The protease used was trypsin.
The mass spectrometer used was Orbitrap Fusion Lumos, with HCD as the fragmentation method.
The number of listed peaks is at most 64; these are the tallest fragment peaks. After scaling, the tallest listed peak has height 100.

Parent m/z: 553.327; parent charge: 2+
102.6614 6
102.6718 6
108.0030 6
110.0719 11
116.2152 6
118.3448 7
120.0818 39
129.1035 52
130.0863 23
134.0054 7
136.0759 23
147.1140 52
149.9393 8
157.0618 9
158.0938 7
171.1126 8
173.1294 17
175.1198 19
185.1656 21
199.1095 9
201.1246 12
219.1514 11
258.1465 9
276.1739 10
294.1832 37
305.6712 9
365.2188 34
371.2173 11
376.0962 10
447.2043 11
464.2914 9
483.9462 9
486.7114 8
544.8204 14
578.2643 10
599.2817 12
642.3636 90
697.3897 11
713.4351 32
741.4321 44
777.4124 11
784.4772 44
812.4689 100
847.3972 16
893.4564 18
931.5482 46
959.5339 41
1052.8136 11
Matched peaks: 147.1140 (y1+ +K), 294.1832 (y2+ +F), 365.2188 (y3+ +A), 464.2914 (y4+ +V), 642.3636 (b6+), 741.4321 (b7+ +V), 371.2173 (b7++), 812.4689 (b8+ +A), 959.5339 (b9+ +F), 129.1035 (y1-H2O+), 130.0863 (y1-NH3+), 276.1739 (y2-H2O+), 713.4351 (a7+), 784.4772 (a8+), 931.5482 (a9+), 544.8204 (p-NH3++), 171.1126 (internal-VA), 199.1095 (internal-TP), 120.0818 (imm(F))
Peptide call: RTTPSVVAFK (prob. 0.90)
Cleavages seen: 4 of 9
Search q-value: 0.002
Order taken from the database: R1-V6